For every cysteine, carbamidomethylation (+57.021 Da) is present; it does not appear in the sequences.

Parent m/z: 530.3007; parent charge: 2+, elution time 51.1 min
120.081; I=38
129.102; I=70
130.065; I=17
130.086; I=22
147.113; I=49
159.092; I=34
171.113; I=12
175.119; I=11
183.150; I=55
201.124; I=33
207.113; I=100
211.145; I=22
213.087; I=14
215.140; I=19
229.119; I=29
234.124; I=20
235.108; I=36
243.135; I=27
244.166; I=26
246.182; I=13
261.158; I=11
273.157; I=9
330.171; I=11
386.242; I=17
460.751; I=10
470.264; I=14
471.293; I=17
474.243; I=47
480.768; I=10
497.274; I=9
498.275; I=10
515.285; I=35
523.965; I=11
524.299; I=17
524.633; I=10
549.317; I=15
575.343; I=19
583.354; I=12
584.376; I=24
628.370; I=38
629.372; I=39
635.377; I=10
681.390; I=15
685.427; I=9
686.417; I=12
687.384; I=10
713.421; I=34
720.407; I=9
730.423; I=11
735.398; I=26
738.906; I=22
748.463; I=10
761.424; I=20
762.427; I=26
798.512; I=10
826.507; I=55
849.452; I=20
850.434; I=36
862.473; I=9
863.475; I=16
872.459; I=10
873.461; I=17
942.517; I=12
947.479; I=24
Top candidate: PIEGLAAFNK
Estimated probability: 35%
Observed mass: 1058.587 Da
Fragment annotation: imm. F (120.081) | y1-H2O+ (129.102) | y1-NH3+ (130.086) | y1+ (147.113) | a2+ (183.150) | b2+ (211.145) | y2+ (261.158) | y7+ (720.407) | y8+ (849.452)

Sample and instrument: The material is from Arabidopsis thaliana. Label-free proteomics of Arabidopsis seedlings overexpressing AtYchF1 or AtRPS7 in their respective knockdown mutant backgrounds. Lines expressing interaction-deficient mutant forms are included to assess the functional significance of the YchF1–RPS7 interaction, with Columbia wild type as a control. Total protein from 11-day-old whole seedlings, chloroform-methanol precipitation, urea lysis, DTT/iodoacetamide, overnight tryptic digestion, C18 desalting; label-free LC-MS/MS on an Orbitrap Fusion Lumos. Conditions of this sample: material: whole seedlings; time: 11 days old. Protease: trypsin. Fragment spectra were generated by HCD and measured on Orbitrap Fusion Lumos.